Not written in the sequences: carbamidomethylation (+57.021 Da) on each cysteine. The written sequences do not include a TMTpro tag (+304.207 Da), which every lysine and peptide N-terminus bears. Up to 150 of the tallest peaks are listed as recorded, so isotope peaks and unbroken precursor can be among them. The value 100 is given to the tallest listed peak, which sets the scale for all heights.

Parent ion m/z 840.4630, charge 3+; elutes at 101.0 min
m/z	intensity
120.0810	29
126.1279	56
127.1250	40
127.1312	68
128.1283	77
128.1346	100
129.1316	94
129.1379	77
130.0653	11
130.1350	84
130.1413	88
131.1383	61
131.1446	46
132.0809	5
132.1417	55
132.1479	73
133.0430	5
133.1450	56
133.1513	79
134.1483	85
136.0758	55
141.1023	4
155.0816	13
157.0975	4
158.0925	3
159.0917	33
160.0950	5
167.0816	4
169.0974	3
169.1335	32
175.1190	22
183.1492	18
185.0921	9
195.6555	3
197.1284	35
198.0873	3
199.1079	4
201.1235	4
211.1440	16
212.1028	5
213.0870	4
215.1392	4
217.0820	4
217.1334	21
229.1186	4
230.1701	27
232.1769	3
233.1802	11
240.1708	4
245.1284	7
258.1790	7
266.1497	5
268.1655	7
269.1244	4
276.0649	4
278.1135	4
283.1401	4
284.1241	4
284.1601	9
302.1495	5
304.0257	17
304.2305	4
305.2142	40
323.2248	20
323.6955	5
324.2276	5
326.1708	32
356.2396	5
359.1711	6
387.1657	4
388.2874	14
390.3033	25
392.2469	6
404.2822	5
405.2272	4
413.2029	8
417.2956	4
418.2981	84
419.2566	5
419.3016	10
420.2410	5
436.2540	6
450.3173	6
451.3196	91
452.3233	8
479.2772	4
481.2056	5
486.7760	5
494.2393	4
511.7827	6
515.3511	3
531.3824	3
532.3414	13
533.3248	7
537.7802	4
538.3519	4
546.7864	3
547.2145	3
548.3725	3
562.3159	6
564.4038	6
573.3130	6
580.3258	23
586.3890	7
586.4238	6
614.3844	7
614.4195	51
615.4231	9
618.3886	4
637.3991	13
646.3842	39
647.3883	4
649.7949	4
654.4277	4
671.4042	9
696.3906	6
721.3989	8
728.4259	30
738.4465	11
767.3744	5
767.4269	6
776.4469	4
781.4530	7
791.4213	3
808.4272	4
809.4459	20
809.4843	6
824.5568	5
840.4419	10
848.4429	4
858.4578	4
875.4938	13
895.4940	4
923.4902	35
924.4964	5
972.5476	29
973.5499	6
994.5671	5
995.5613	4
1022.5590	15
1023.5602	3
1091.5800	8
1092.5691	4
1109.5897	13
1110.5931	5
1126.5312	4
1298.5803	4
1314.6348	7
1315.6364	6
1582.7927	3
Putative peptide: INNYNVSPVELPFGGYK (99%)
PTMs: only the fixed ones
Calculated mass: 2518.3717 Da
Precursor mass error: -1.8 ppm
Protein match: 4-trimethylaminobutyraldehyde dehydrogenase (Aldh9a1, Q9JLJ3)
Residues: 445-461
Protein's organism: Rattus norvegicus
Observed mass: 2518.367 Da
Order taken from the database: P8-L11
Fragment annotation: {"451.3196": "y1", "614.3844": "y2", "671.4042": "y3", "728.4259": "y4", "875.4938": "y5", "972.5476": "y6", "486.7760": "y6++", "418.2981": "b1", "532.3414": "b2", "646.3842": "b3", "809.4459": "b4", "923.4902": "b5", "1022.5590": "b6", "1109.5897": "b7", "1091.5800": "b7-H2O", "1092.5691": "b7-NH3", "390.3033": "a1", "618.3886": "a3", "781.4530": "a4", "895.4940": "a5", "994.5671": "a6", "157.0975": "internal-SP-CO", "167.0816": "internal-SP-H2O", "169.1335": "internal-PV-CO", "183.1492": "internal-LP-CO", "185.0921": "internal-SP", "197.1284": "internal-PV", "201.1235": "internal-VE-CO", "211.1440": "internal-LP", "217.1334": "internal-PF-CO", "229.1186": "internal-VE", "245.1284": "internal-PF", "266.1497": "internal-VSP-H2O", "278.1135": "internal-NY", "284.1601": "internal-VSP", "302.1495": "internal-PFG", "326.1708": "internal-PVE", "359.1711": "internal-PFGG", "413.2029": "internal-SPVE", "120.0810": "immonium F", "136.0758": "immonium Y", "305.2142": "tag ion", "126.1279": "tag reporter", "127.1250": "tag reporter", "127.1312": "tag reporter", "128.1283": "tag reporter", "128.1346": "tag reporter", "129.1316": "tag reporter", "129.1379": "tag reporter", "130.1350": "tag reporter", "130.1413": "tag reporter", "131.1383": "tag reporter", "131.1446": "tag reporter", "132.1417": "tag reporter", "132.1479": "tag reporter", "133.1450": "tag reporter", "133.1513": "tag reporter", "134.1483": "tag reporter", "419.3016": "b1 isotope", "452.3233": "y1 isotope", "647.3883": "b3 isotope", "924.4964": "b5 isotope", "973.5499": "y6 isotope", "1023.5602": "b6 isotope", "1110.5931": "b7 isotope"}

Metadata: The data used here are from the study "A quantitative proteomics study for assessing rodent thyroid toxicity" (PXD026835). Sample origin: Rattus norvegicus. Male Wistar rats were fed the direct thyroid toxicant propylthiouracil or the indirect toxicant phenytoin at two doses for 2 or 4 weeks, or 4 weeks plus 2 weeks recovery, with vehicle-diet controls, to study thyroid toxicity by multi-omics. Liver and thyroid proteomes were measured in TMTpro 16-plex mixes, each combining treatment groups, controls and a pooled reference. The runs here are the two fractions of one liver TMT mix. Tissue lysed in RIPA buffer with inhibitors; SP3 digestion with trypsin; TMTpro 16-plex labelling; two fractions; nano-LC (UltiMate 3000, NanoMate ESI) on Q Exactive HF, top-15 data-dependent acquisition. Conditions of this sample: strain: Wistar (RjHan:WI), male; material: liver; fraction: 2. Proteins were proteolysed with trypsin. Acquisition: HCD on Q Exactive HF.